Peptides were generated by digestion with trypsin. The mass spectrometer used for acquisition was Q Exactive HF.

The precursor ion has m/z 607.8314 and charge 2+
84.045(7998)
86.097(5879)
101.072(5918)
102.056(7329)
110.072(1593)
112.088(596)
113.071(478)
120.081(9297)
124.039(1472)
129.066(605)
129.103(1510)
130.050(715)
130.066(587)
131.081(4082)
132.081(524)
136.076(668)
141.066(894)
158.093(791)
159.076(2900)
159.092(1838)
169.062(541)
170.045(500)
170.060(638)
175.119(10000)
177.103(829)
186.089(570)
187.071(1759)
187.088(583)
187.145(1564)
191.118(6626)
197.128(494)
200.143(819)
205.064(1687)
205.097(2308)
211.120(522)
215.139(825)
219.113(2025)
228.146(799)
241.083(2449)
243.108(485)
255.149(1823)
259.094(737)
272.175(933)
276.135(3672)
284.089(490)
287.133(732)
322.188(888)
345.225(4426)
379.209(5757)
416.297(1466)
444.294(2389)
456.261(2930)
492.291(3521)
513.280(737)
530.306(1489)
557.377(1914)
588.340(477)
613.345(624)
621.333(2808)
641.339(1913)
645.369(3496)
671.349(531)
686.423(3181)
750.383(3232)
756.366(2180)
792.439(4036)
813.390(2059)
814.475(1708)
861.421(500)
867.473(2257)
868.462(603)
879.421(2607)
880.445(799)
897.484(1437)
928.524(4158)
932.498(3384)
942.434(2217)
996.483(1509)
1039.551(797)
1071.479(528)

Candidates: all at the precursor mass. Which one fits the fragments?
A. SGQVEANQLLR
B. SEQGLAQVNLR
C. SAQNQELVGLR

Candidate C: SAQNQELVGLR.

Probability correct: 0.99
Annotated peaks: 175.119 -> y1 +R | 345.225 -> y3 +GL | 444.294 -> y4 +V | 557.377 -> y5 +L | 686.423 -> y6 +E | 814.475 -> y7 +Q | 928.524 -> y8 +N | 159.076 -> b2 +SA | 287.133 -> b3 +Q | 158.093 -> y1-NH3 | 1039.551 -> y9-NH3 | 141.066 -> b2-H2O | 131.081 -> a2 | 84.045 -> imm E-H2O | 86.097 -> imm L/I | 101.072 -> imm Q | 102.056 -> imm E | 112.088 -> imm R-NH3